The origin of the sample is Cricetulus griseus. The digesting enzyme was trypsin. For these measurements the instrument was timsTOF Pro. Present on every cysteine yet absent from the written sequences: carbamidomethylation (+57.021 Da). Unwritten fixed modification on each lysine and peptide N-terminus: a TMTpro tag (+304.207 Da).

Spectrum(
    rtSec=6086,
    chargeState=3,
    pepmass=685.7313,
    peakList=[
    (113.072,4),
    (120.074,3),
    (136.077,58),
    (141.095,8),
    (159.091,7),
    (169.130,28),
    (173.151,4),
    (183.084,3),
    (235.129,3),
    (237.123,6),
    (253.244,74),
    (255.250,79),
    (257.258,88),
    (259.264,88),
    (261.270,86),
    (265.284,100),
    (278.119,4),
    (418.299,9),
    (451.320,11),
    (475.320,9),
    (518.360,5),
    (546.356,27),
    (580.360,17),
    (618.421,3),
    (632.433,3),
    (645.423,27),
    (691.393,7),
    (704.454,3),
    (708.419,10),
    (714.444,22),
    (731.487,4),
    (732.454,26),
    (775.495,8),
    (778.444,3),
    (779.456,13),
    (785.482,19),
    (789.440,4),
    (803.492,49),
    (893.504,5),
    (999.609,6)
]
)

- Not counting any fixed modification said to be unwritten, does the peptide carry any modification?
  None to report.

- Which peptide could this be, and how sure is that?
  IGAVSAPVYNAQEK
Reliability: 99%
Other possibilities: none close

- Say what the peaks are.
  136.077 -> imm(Y); 803.492 -> b6; 546.356 -> b3; 645.423 -> b4; 732.454 -> b5; 714.444 -> b5-H2O; 785.482 -> b6-H2O; 580.360 -> y2; 779.456 -> y4; 451.320 -> y1; 708.419 -> y3; 475.320 -> b2; 418.299 -> b1; 775.495 -> a6; 691.393 -> y3-NH3; 999.609 -> b8; 893.504 -> y5; 518.360 -> a3